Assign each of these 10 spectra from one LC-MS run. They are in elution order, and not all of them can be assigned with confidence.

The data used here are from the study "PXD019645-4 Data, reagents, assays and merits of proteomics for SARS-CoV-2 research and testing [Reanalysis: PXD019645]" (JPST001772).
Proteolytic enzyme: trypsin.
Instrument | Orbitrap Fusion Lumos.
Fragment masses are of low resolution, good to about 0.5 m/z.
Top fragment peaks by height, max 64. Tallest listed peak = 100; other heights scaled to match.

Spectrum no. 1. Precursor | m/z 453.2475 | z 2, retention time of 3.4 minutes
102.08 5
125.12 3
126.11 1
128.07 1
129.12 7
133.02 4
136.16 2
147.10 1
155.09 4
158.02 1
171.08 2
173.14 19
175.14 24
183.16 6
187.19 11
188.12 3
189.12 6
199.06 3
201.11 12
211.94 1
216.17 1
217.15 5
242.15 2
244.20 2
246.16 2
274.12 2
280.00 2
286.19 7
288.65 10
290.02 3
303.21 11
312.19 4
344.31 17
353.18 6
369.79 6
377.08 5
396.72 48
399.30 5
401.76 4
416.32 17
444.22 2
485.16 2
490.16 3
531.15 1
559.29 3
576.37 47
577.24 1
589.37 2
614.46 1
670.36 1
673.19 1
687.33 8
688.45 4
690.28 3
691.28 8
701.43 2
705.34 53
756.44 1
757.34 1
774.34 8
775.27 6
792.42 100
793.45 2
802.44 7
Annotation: [(175.14, "y1 +R"), (303.21, "y2 +K"), (416.32, "y3 +L"), (576.37, "y4 +C(cam)"), (288.65, "y4 2+"), (705.34, "y5 +E"), (353.18, "y5 2+"), (792.42, "y6 +S"), (396.72, "y6 2+"), (201.11, "b2 +LS"), (490.16, "b4 +EC(cam)"), (286.19, "y2-NH3"), (399.30, "y3-NH3"), (559.29, "y4-NH3"), (687.33, "y5-H2O"), (344.31, "y5-H2O 2+"), (774.34, "y6-H2O"), (183.16, "b2-H2O"), (312.19, "b3-H2O"), (173.14, "a2"), (444.22, "parent-H2O 2+"), (577.24, "y4 13C"), (793.45, "y6 13C")]
Top candidate: LSEC(cam)LKR
P(correct): 99%
PTMs: carbamidomethylation on C4 | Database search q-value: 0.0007

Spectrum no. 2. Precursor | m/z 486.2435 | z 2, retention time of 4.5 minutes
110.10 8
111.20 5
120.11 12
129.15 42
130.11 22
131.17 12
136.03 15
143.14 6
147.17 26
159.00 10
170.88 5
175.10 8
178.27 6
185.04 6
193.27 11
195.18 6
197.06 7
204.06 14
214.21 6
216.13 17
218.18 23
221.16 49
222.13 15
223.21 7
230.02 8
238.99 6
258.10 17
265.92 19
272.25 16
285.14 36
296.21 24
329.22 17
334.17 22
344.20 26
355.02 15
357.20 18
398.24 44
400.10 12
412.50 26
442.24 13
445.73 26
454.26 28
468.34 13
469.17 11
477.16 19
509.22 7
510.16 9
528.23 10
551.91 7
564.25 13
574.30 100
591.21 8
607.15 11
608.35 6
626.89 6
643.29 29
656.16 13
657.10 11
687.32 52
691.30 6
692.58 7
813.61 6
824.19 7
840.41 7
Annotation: [(147.17, "y1 +K"), (218.18, "y2 +A"), (574.30, "y5 +PC(cam)V"), (687.32, "y6 +L"), (344.20, "y6 2+"), (285.14, "b2 +M(ox)H"), (398.24, "b3 +L"), (129.15, "y1-H2O"), (120.11, "a1"), (110.10, "H immonium")]
Top candidate: M(ox)HLPC(cam)VAK
P(correct): 98%
PTMs: oxidation on M1 and carbamidomethylation on C5 | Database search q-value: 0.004

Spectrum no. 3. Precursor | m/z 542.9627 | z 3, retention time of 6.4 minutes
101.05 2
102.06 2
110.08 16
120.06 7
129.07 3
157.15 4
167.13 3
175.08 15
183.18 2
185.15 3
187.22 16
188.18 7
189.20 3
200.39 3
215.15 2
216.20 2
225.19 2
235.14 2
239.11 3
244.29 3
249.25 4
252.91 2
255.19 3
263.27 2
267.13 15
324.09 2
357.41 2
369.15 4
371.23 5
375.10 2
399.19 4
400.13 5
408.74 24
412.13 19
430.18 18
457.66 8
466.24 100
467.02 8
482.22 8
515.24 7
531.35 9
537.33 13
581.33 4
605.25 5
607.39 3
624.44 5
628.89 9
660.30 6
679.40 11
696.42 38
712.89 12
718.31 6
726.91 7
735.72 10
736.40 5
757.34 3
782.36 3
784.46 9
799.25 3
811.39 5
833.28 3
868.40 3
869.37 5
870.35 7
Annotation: [(175.08, "y1 +R"), (371.23, "y3 +PV"), (531.35, "y4 +C(cam)"), (660.30, "y5 +E"), (408.74, "y6 2+ +R"), (466.24, "y7 2+ +D"), (679.40, "y11 2+"), (735.72, "y12 2+ +I"), (369.15, "b3 +RIV"), (482.22, "b4 +L"), (581.33, "b5 +V"), (696.42, "b6 +D"), (811.39, "b7 +D"), (628.89, "b10 2+ +REC(cam)"), (129.07, "a1"), (537.33, "parent-H2O 3+")]
Top candidate: RIVLVDDREC(cam)PVR
P(correct): 99%
PTMs: carbamidomethylation on C10 | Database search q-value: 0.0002

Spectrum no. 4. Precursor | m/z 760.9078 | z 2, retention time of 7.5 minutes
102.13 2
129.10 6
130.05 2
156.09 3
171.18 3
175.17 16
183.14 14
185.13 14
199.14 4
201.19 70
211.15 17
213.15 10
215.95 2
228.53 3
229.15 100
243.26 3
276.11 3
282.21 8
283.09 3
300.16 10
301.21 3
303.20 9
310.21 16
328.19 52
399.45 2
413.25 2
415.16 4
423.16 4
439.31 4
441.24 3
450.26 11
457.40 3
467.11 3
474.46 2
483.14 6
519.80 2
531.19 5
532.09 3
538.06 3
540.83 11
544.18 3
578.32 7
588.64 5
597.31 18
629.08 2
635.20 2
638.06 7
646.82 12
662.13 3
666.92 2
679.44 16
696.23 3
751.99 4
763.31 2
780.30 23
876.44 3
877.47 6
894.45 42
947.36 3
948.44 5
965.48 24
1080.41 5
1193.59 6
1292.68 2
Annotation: [(175.17, "y1 +R"), (303.20, "y2 +K"), (450.26, "y3 +F"), (578.32, "y4 +Q"), (679.44, "y5 +T"), (780.30, "y6 +T"), (894.45, "y7 +N"), (965.48, "y8 +A"), (540.83, "y9 2+ +D"), (1193.59, "y10 +L"), (597.31, "y10 2+"), (1292.68, "y11 +V"), (646.82, "y11 2+"), (229.15, "b2 +EV"), (328.19, "b3 +V"), (441.24, "b4 +L"), (763.31, "y6-NH3"), (876.44, "y7-H2O"), (877.47, "y7-NH3"), (948.44, "y8-NH3"), (211.15, "b2-H2O"), (310.21, "b3-H2O"), (423.16, "b4-H2O"), (102.13, "a1"), (201.19, "a2"), (300.16, "a3"), (413.25, "a4"), (751.99, "parent-H2O 2+")]
Top candidate: EVVLDANTTQFKR
P(correct): 99%
PTMs: none | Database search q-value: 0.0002

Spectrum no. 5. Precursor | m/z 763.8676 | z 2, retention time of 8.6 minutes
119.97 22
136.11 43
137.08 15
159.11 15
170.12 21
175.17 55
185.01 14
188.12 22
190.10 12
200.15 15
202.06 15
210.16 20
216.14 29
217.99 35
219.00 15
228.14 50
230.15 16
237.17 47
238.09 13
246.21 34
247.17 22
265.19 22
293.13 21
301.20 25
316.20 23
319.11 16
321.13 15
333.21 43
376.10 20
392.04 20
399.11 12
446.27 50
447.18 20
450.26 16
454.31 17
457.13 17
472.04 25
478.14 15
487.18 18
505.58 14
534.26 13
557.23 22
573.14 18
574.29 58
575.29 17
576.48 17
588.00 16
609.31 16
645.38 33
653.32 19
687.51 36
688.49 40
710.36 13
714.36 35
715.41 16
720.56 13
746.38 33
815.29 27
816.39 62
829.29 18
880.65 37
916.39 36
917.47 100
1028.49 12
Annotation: [(175.17, "y1 +R"), (246.21, "y2 +A"), (333.21, "y3 +S"), (446.27, "y4 +L"), (574.29, "y5 +Q"), (687.51, "y6 +L"), (815.29, "y7 +Q"), (916.39, "y8 +T"), (217.99, "b2 +GC(cam)"), (319.11, "b3 +T"), (228.14, "y2-H2O"), (316.20, "y3-NH3"), (557.23, "y5-NH3"), (200.15, "b2-H2O"), (301.20, "b3-H2O"), (190.10, "a2"), (454.31, "a4"), (136.11, "Y immonium"), (447.18, "y4 13C"), (575.29, "y5 13C")]
Top candidate: GC(cam)TYETQLQLSAR
P(correct): 99%
PTMs: carbamidomethylation on C2 | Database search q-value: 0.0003

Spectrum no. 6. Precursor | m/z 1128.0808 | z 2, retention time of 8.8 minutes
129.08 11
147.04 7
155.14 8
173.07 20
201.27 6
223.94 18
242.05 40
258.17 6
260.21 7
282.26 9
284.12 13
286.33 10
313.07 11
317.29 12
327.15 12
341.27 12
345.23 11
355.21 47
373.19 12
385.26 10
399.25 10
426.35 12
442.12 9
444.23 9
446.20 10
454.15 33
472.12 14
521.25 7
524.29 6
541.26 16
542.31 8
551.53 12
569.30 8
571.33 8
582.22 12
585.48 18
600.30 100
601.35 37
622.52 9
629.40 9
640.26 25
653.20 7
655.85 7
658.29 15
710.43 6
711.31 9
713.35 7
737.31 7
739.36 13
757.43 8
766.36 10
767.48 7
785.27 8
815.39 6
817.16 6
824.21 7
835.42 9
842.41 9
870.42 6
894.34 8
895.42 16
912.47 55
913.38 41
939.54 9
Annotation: [(147.04, "y1 +K"), (260.21, "y2 +L"), (317.29, "y3 +G"), (446.20, "y4 +E"), (600.30, "y6 +PG"), (815.39, "y8 +SQ"), (912.47, "y9 +P"), (173.07, "b2 +AT"), (373.19, "b4 +SL"), (472.12, "b5 +V"), (658.29, "b7 +DA"), (757.43, "b8 +V"), (129.08, "y1-H2O"), (710.43, "y7-H2O"), (711.31, "y7-NH3"), (895.42, "y9-NH3"), (155.14, "b2-H2O"), (242.05, "b3-H2O"), (355.21, "b4-H2O"), (454.15, "b5-H2O"), (569.30, "b6-H2O"), (640.26, "b7-H2O"), (739.36, "b8-H2O"), (345.23, "a4"), (444.23, "a5"), (601.35, "y6 13C"), (913.38, "y9 13C")]
Top candidate: ATSLVDAVNSDAAKPSQPGEGLK
P(correct): 99%
PTMs: none | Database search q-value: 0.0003

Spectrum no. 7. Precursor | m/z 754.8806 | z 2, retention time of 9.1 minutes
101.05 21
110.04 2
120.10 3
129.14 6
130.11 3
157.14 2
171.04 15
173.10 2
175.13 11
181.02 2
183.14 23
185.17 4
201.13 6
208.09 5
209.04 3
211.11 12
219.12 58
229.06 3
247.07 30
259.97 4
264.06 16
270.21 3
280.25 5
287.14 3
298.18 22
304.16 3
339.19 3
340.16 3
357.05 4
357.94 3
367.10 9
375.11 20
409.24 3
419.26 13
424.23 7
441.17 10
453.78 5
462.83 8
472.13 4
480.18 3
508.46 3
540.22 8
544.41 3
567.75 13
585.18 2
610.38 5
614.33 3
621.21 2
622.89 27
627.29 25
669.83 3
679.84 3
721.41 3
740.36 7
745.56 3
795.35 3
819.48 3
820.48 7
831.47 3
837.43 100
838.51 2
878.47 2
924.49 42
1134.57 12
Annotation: [(175.13, "y1 +R"), (304.16, "y2 +E"), (441.17, "y3 +H"), (540.22, "y4 +V"), (627.29, "y5 +S"), (740.36, "y6 +I"), (837.43, "y7 +P"), (419.26, "y7 2+"), (924.49, "y8 +S"), (462.83, "y8 2+"), (1134.57, "y10 +PL"), (567.75, "y10 2+"), (247.07, "b2 +DM"), (375.11, "b3 +Q"), (472.13, "b4 +P"), (585.18, "b5 +L"), (157.14, "y1-H2O"), (287.14, "y2-NH3"), (424.23, "y3-NH3"), (819.48, "y7-H2O"), (820.48, "y7-NH3"), (622.89, "y11-H2O 2+"), (229.06, "b2-H2O"), (357.05, "b3-H2O"), (219.12, "a2"), (110.04, "H immonium"), (838.51, "y7 13C")]
Top candidate: DMQPLSPISVHER
P(correct): 99%
PTMs: none | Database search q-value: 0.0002

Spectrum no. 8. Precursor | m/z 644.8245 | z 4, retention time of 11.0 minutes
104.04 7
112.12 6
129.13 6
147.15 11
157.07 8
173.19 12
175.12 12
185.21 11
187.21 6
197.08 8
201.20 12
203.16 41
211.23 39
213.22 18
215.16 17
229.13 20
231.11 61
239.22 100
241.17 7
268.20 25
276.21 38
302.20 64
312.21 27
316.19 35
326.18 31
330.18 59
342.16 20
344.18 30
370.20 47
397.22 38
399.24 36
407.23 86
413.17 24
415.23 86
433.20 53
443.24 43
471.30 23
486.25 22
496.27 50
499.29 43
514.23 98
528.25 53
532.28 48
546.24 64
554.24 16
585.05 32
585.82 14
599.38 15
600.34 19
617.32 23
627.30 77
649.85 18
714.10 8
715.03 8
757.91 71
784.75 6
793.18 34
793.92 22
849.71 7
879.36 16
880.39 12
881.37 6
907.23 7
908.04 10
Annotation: [(175.12, "y1 +R"), (585.05, "y9 2+"), (714.10, "y11 2+ +EE"), (793.18, "y13 2+ +AS"), (849.71, "y14 2+ +L"), (907.23, "y15 2+ +D"), (554.24, "b5"), (326.18, "b6 2+ +P"), (879.36, "b8 +LD"), (532.28, "b10 2+ +LA"), (157.07, "y1-H2O")]
Top candidate: IHESSPLDLASEEPERLPC(cam)LQR
P(correct): 70%
Other candidates: another sequence or form (prob. 30%)

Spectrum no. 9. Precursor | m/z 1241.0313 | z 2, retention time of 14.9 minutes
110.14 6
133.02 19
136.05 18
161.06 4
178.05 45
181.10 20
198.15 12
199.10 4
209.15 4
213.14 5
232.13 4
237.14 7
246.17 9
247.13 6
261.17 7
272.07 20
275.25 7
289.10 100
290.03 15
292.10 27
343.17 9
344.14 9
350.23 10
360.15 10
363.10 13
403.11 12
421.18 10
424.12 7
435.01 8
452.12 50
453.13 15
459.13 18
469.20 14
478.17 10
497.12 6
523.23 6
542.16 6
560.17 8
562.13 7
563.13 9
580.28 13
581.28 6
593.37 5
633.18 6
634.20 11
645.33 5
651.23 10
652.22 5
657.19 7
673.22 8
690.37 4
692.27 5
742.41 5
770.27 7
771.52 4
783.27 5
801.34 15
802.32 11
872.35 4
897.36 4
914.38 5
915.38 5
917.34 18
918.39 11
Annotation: [(421.18, "y3 +C(cam)IE"), (917.34, "y7"), (289.10, "b2 +C(cam)Q"), (452.12, "b3 +Y"), (580.28, "b4 +Q"), (651.23, "b5 +A"), (403.11, "y3-H2O"), (272.07, "b2-NH3"), (562.13, "b4-H2O"), (563.13, "b4-NH3"), (633.18, "b5-H2O"), (634.20, "b5-NH3"), (133.02, "a1"), (424.12, "a3"), (110.14, "H immonium"), (136.05, "Y immonium"), (453.13, "b3 13C"), (581.28, "b4 13C"), (918.39, "y7 13C")]
Top candidate: C(cam)QYQAPDMDTLQIHVMEC(cam)IE
P(correct): 90%
PTMs: carbamidomethylation on C1 and carbamidomethylation on C18 | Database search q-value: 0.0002

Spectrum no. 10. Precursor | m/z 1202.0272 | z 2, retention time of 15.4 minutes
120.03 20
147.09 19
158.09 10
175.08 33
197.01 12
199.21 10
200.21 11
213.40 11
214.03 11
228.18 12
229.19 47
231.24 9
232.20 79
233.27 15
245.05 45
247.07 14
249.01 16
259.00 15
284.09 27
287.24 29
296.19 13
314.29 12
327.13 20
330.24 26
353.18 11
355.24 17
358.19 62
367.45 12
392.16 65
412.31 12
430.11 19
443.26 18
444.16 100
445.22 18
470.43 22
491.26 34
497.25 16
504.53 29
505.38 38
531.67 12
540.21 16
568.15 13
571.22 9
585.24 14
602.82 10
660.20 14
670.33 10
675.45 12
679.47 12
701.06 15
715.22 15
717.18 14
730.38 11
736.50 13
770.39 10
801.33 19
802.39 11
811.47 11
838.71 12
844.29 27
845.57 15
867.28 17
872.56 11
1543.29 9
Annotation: [(175.08, "y1 +R"), (232.20, "y2 +G"), (444.16, "y4 +PD"), (660.20, "y6 +SE"), (229.19, "b2 +ID"), (358.19, "b3 +E"), (505.38, "b4 +F"), (845.57, "b7 +VQL"), (158.09, "y1-NH3"), (715.22, "b6-NH3"), (330.24, "a3"), (120.03, "F immonium"), (445.22, "y4 13C")]
Top candidate: IDEFVQLADYDWTM(ox)SEPDGR
P(correct): 90%
PTMs: oxidation on M14 | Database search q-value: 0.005